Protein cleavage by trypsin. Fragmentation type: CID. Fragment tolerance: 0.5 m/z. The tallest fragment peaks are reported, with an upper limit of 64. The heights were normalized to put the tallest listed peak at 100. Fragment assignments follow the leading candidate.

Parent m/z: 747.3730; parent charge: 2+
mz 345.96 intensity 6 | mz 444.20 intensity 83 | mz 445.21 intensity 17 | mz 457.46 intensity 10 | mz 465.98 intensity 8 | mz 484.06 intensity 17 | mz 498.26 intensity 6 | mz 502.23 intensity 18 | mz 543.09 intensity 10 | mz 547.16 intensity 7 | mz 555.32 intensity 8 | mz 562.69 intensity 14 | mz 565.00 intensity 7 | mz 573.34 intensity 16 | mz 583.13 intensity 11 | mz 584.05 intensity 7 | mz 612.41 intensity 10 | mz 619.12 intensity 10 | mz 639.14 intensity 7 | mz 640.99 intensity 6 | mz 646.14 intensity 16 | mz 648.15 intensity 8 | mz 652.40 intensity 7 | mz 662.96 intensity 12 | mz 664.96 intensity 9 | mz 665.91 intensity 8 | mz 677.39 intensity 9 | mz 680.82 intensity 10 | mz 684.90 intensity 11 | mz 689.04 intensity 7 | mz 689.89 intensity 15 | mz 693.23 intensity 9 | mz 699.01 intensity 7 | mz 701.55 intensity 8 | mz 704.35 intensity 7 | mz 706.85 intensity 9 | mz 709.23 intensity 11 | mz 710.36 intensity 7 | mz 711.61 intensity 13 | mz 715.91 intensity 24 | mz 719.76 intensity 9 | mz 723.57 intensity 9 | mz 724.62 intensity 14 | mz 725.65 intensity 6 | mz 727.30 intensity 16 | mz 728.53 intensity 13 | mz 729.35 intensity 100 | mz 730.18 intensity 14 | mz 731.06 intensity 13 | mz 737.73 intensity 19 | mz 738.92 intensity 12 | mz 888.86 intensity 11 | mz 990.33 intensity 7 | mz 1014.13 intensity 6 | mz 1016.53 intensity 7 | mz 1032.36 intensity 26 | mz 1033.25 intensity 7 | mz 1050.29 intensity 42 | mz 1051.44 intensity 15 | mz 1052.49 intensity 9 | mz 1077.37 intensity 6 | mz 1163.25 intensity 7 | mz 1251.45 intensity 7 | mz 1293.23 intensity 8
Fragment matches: 444.20 is y4; 689.89 is y14++; 345.96 is b3 +DTE; 1050.29 is b11; 573.34 is b6-H2O; 1032.36 is b11-H2O; 445.21 is y4 isotope; 1033.25 is b11-H2O isotope; 1051.44 is b11 isotope
Ranking:
1. DTEASSSATTVPVTK	0.98
Modified residues: none
Chemical formula: C61H104N16O27
Calculated mass: 1492.7257 Da
Precursor error: +3.9 ppm
Bonds covered: 3 of 14
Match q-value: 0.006
Observed mass: 1492.731 Da
Order taken from the database: T2-E3, A4-V11, P12-K15